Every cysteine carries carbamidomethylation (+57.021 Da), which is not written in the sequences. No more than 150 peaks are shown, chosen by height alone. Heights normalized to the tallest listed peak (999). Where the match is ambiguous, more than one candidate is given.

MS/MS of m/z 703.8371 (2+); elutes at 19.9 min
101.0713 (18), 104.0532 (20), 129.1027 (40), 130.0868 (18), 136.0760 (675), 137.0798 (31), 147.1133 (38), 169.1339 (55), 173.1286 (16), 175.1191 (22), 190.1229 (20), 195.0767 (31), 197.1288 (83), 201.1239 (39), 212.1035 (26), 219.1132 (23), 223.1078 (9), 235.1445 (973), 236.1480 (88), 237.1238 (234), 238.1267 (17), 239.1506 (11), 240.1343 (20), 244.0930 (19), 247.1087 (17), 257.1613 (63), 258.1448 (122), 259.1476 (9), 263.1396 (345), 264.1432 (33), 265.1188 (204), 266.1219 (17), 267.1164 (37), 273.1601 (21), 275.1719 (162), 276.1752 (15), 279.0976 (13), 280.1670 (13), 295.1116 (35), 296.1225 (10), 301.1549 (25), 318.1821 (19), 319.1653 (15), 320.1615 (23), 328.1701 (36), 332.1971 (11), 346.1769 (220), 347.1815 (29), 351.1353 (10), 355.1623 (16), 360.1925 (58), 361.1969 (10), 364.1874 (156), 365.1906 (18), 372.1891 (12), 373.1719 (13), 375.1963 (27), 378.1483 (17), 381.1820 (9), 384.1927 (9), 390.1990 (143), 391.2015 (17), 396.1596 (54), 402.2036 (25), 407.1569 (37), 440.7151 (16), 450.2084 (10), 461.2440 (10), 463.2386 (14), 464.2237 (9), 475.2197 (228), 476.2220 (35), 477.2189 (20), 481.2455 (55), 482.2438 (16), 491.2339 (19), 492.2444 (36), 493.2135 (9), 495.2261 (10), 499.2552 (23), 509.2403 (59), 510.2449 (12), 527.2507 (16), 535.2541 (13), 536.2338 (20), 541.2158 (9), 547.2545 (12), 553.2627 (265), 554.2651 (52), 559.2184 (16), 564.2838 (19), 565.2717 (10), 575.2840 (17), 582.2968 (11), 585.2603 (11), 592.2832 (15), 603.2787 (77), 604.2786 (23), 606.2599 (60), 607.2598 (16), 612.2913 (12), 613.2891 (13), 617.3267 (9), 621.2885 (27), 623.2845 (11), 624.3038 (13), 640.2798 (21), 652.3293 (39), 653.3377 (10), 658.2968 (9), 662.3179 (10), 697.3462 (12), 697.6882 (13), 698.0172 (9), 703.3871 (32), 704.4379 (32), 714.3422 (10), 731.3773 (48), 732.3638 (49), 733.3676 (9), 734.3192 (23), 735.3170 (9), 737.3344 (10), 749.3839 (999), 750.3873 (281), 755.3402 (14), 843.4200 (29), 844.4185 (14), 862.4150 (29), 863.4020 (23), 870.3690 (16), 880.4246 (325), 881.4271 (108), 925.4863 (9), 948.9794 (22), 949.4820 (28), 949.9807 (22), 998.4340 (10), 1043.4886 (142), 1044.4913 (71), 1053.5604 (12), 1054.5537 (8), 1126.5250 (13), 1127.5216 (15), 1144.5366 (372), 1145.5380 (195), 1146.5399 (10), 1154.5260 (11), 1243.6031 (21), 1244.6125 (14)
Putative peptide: YVTYMPVYDQK (prob. 99%)
Theoretical neutral mass: 1405.6588 Da
Error: +0.6 ppm
Explained intensity: 87%
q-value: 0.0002
Protein match: ATP-dependent zinc metalloprotease FtsH (ftsH, Q9KU86)
Organism: Vibrio cholerae
Neutral mass: 1405.660 Da
Residues whose order the peaks leave open: none
Peak labels: immonium Q = 101.07, immonium M = 104.05, y1-H2O = 129.10, y1-NH3 = 130.09, immonium Y = 136.08, immonium Y M+1 = 137.08, y1 = 147.11, PV-CO internal = 169.13, VT-CO internal = 173.13, PV internal = 197.13, VT internal = 201.12, a2 = 235.14, a2 M+1 = 236.15, TY-CO internal = 237.12, TY-CO internal M+1 = 238.13, DQ internal = 244.09, TY-H2O internal = 247.11, y2-H2O = 257.16, y2-NH3 = 258.14, y2-NH3 M+1 = 259.15, b2 = 263.14, b2 M+1 = 264.14, TY internal = 265.12, TY internal M+1 = 266.12, YM-CO internal = 267.12, y2 = 275.17, y2 M+1 = 276.18, YD internal = 279.10, YM internal = 295.11, MPV internal = 328.17, b3-H2O = 346.18, b3-H2O M+1 = 347.18, PVY internal = 360.19, PVY internal M+1 = 361.20, b3 = 364.19, b3 M+1 = 365.19, y3-H2O = 372.19, y3-NH3 = 373.17, y6++ = 375.20, TYM-H2O internal = 378.15, y3 = 390.20, y3 M+1 = 391.20, TYM internal = 396.16, YDQ internal = 407.16, y7++ = 440.72, PVYD internal = 475.22, PVYD internal M+1 = 476.22, YMPV internal = 491.23, TYMP internal = 493.21, VTYM internal = 495.23, a4 = 499.26, b4-H2O = 509.24, b4-H2O M+1 = 510.24, b4 = 527.25, y4-H2O = 535.25, y4-NH3 = 536.23, y4 = 553.26, y4 M+1 = 554.27, PVYDQ internal = 603.28, PVYDQ internal M+1 = 604.28, b5-H2O = 640.28, y5 = 652.33, y5 M+1 = 653.34, b5 = 658.30, y6-H2O = 731.38, y6-NH3 = 732.36, y6-NH3 M+1 = 733.37, b6-H2O = 737.33, y6 = 749.38, y6 M+1 = 750.39, b6 = 755.34, y7-H2O = 862.42, y7-NH3 = 863.40, y7 = 880.42, y7 M+1 = 881.43, y8 = 1043.49, y8 M+1 = 1044.49, y9-H2O = 1126.53, y9-H2O M+1 = 1127.52, y9 = 1144.54, y9 M+1 = 1145.54, y9 M+2 = 1146.54, y10 = 1243.60, y10 M+1 = 1244.61

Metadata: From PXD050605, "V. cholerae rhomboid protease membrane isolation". The sample is from Vibrio cholerae O1 biovar El Tor str. N16961. Cells lysed by French Press, membranes pelleted by ultracentrifugation, SDS-PAGE gel cut into 10 bands, in-gel trypsin digestion, nanoLC-MS/MS on Orbitrap Fusion Lumos, data-dependent acquisition. The sample: strain: N16961; material: membrane fraction; fraction: gel band 10. The proteins had been digested by trypsin. Data were collected on Orbitrap Fusion Lumos.